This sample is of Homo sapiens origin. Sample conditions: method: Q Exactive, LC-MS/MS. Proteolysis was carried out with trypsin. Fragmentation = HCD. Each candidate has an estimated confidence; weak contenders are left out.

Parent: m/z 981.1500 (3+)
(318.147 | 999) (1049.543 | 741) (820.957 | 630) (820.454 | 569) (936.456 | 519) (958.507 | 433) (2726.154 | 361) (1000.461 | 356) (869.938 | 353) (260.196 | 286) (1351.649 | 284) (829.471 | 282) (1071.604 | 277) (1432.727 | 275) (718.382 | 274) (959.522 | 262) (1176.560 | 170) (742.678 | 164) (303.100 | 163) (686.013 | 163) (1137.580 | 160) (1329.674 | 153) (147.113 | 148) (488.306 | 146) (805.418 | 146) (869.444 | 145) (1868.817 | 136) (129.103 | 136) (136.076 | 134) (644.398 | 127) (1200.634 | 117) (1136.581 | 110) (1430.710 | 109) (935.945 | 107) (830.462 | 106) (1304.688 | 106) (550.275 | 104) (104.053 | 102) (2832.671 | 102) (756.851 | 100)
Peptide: VLRSFDSMISTNC[Carbamidomethyl]TEELENAGVEVLK
Certainty: very high
Formula: C124H205N33O45S2
Theoretical neutral mass: 2940.4209 Da
Precursor mass error: +2.5 ppm
Share of listed intensity explained: 44%
Protein's organism: Homo sapiens
Neutral mass: 2940.428 Da
Residues the ladder does not order: V1-D6, T11-N12, N19-A20, G21-V22, E23-V24
Fragment ions: imm M (104.053) | y1-H2O (129.103) | y1 (147.113) | y2 (260.196) | y4 (488.306) | y6 (644.398) | b6 (718.382) | b7 (805.418) | y8 (829.471) | b8 (936.456) | y9 (958.507) | b9 (1049.543) | y10 (1071.604) | b10 (1136.581) | y11 (1200.634) | y12 (1329.674) | b12 (1351.649) | y13 (1430.710)